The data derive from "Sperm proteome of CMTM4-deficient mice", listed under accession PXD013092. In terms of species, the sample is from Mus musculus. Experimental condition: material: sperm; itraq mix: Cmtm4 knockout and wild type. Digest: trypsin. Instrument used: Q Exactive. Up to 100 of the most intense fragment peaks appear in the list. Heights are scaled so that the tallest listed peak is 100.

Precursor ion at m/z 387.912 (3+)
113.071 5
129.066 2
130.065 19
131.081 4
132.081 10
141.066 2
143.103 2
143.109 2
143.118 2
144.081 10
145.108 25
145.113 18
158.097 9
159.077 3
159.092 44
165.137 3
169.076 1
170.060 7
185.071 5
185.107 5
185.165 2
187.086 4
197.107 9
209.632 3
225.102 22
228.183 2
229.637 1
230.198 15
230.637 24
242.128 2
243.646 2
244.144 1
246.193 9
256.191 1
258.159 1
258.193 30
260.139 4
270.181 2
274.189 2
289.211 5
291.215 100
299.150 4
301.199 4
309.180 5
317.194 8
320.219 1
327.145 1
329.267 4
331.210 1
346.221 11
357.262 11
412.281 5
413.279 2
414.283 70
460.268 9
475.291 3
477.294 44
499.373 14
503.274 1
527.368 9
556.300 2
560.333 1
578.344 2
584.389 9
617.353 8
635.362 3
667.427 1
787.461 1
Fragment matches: 291.22: y1, 477.29: y2, 578.34: y3, 635.36: y4, 258.19: b1, 357.26: b2, 414.28: b3, 527.37: b4, 584.39: b5, 274.19: y1-NH3, 460.27: y2-NH3, 230.64: y2-NH3^2+, 560.33: y3-H2O, 617.35: y4-H2O, 309.18: y4-H2O^2+, 787.46: y6-H2O, 667.43: b6-H2O, 230.20: a1, 329.27: a2, 499.37: a4, 131.08: int. GT-CO, 141.07: int. GT-H2O, 159.08: int. GT, 270.18: int. VGL, 159.09: immonium W, 145.11: intact tag
Assignment: [iTRAQ4plex]-LVGLGTWK[iTRAQ4plex] (0.50); [iTRAQ4plex]-IVGLGTWK[iTRAQ4plex] (0.50)
The I/L forms fit the peaks equally well.
Precursor neutral mass: 1160.714 Da